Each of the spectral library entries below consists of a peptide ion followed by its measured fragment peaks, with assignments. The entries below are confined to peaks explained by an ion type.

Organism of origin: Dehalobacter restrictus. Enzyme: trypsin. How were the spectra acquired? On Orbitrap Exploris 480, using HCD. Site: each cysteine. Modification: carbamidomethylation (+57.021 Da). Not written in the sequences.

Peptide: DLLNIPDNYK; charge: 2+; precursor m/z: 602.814
976.509 9 "y8" | 959.484 3 "y8-NH3" | 863.425 20 "y7" | 846.399 5 "y7-NH3" | 749.382 14 "y6" |
731.371 1 "y6-H2O" | 636.298 100 "y5" | 619.271 8 "y5-NH3" | 618.287 5 "y5-H2O" | 569.330 3 "b5" |
539.245 6 "y4" | 522.220 2 "y4-NH3" | 490.193 9 "int. PDNY" | 456.245 8 "b4" | 439.218 2 "b4-NH3" |
424.219 12 "y3" | 407.192 4 "y3-NH3" | 342.202 12 "b3" | 341.219 3 "int. LLN" | 327.130 16 "int. PDN" |
324.191 3 "b3-H2O" | 310.176 5 "y2" | 229.119 49 "b2" | 228.135 24 "int. LN" | 213.087 3 "int. PD" |
211.108 3 "b2-H2O" | 201.123 79 "a2" | 200.139 9 "int. LN-CO" | 147.113 4 "y1" | 136.076 2 "immonium Y" |
130.086 2 "y1-NH3" | 129.102 3 "y1-H2O"
Chance of being right: 99%

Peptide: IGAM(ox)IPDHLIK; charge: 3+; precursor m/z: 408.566
835.504 2 "y7" | 722.419 11 "y6" | 576.312 5 "int. PDHLI" | 510.339 3 "y4" | 463.230 3 "int. IPDH" |
350.146 2 "int. PDH" | 276.102 6 "int. GAM(ox)" | 260.197 7 "y2" | 187.144 100 "y3 2+" | 171.113 2 "b2" |
147.113 9 "y1" | 143.118 4 "a2" | 130.086 5 "y1-NH3" | 129.102 8 "y1-H2O" | 110.071 6 "immonium H"
Chance of being right: 99%